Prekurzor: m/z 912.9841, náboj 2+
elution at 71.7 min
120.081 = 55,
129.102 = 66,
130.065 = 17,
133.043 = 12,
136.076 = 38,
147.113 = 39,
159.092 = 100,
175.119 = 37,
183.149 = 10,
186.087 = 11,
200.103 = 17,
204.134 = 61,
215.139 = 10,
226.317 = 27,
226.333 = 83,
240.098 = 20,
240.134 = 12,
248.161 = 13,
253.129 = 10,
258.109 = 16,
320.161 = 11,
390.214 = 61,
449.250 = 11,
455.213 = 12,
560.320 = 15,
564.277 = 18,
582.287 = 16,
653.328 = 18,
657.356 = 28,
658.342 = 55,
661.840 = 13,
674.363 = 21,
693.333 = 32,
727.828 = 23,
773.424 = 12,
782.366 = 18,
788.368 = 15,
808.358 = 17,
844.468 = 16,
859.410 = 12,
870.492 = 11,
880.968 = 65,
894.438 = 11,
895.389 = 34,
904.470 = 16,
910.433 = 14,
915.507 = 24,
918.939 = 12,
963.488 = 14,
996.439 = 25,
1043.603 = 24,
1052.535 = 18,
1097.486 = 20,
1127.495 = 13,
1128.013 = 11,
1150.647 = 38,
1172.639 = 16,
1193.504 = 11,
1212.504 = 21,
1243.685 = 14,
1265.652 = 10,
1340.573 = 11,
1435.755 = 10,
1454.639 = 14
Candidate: TVELMKAMLQDAVTFK
Probability correct: 60%
Also possible: nothing close
Precursor neutral mass: 1823.954 Da
Peaks accounted for: 129.102 is y1-H2O; 120.081 is imm. F; 147.113 is y1; 1052.535 is y9; 904.470 is b8; 773.424 is b7

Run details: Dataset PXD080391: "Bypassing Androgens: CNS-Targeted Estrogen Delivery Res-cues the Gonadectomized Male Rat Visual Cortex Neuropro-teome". Sample from Rattus norvegicus. Experimental condition: strain: Brown Norway; material: visual cortex; treatment: orchiectomy. Digest: trypsin. Analysis was carried out on Orbitrap Exploris 480.